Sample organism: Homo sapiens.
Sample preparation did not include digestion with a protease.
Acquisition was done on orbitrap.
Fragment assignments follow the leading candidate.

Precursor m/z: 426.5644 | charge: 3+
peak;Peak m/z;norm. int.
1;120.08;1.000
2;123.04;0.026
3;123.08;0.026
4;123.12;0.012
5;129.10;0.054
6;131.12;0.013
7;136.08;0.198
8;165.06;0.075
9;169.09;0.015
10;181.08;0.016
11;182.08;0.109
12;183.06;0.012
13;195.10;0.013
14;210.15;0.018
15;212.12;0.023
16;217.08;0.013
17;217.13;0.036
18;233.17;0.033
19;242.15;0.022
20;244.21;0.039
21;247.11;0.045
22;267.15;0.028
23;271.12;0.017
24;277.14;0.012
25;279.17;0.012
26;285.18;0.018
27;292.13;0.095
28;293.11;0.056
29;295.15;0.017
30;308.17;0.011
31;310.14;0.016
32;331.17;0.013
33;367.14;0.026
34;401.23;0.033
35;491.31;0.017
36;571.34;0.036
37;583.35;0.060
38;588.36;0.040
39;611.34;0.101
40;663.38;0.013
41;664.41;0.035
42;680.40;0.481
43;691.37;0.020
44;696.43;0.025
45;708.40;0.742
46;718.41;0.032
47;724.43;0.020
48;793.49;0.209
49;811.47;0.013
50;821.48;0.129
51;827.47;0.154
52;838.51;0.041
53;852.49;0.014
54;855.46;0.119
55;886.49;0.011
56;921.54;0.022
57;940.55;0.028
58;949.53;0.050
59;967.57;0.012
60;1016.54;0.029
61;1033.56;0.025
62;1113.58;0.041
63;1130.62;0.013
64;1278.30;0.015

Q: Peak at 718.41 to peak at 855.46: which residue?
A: The match is histidine (H): gap 137.05, residue mass 137.06.

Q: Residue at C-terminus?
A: Tyrosine, symbol Y.

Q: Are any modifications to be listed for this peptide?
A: No modifications to list.

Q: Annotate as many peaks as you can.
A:
mz,ion
182.08,y1 +Y
310.14,y2 +Q
886.49,y7
1033.56,y8 +F
718.41,b6
855.46,b7 +H
292.13,y2-18
293.11,y2-17
1016.54,y8-17
1113.58,y9-17
217.13,a2
827.47,a7
308.17,int. IGH
401.23,int. PFR
571.34,int. PFRIG
708.40,int. PFRIGH
120.08,imm F
136.08,imm Y

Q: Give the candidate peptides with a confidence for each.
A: FPFRIGHIQY
Conf.: 0.99
Lower-ranked matches: none close

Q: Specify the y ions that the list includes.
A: y1, y2, y7 and y8.

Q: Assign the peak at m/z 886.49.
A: m/z 886.49 is y7: the last 7 residues (RIGHIQY), charge 1+.

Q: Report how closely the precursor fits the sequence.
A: Taking 426.5645 as the calculated m/z, the error equals -0.2 ppm.